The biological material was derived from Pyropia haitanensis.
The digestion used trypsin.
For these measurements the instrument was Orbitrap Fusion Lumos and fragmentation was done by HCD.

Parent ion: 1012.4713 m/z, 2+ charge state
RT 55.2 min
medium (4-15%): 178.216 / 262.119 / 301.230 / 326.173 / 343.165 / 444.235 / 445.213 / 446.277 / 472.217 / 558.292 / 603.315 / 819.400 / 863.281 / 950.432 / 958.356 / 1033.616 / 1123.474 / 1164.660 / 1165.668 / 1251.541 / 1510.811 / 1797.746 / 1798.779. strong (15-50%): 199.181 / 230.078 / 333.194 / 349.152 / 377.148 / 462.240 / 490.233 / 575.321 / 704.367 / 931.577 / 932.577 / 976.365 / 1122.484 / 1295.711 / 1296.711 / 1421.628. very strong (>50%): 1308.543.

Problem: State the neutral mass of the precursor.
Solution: Evaluating 2 × (m/z − 1.00728) gives 2022.928 Da.

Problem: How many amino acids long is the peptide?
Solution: Length: 18 residues.

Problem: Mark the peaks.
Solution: 333.194 (y2 +WK), 446.277 (y3 +L), 575.321 (y4 +E), 704.367 (y5 +E), 819.400 (y6 +D), 950.432 (y7 +M), 1122.484 (y9 +GD), 1251.541 (y10 +E), 1308.543 (y11 +G), 1421.628 (y12 +I), 1797.746 (y16), 603.315 (b6), 558.292 (y4-NH3), 199.181 (a2), 230.078 (int DGG), 262.119 (int GGF), 343.165 (int IDGG), 377.148 (int DGGF)

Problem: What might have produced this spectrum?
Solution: {"LIDGGFIGEGDMDEELWK": "99%"}

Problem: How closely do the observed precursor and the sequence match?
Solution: With a calculated m/z of 1012.4695, the error comes to +1.8 ppm.